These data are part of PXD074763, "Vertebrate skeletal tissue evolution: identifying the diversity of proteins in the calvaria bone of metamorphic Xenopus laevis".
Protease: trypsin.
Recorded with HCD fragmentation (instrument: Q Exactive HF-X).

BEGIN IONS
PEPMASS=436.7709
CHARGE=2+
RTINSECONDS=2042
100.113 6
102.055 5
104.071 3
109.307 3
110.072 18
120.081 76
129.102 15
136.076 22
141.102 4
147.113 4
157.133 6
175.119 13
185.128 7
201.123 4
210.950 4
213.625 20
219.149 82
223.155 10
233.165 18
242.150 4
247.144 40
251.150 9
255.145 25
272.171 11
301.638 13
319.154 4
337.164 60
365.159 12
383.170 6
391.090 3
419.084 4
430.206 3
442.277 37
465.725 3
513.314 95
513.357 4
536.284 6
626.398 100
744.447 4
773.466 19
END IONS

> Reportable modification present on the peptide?
None.

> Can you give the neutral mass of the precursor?
Taking the proton mass 1.00728 off the m/z and then multiplying by 2 gives 871.527 Da.

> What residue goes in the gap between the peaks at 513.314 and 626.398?
Observed difference: 113.084. Matching residue: leucine or isoleucine (L/I). Residue mass: 113.084.

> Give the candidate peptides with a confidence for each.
{"VFIAGLPR": "very high"}

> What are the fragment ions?
mz,ion
120.08,imm(F)
157.13,internal IA-CO
175.12,y1
185.13,internal IA
219.15,a2
242.15,internal IAG
247.14,b2
255.15,y2-NH3
272.17,y2
442.28,y4
513.31,y5
626.40,y6
773.47,y7

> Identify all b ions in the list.
b2.

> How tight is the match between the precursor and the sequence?
From the calculated m/z, 436.7713, an error of -0.8 ppm follows.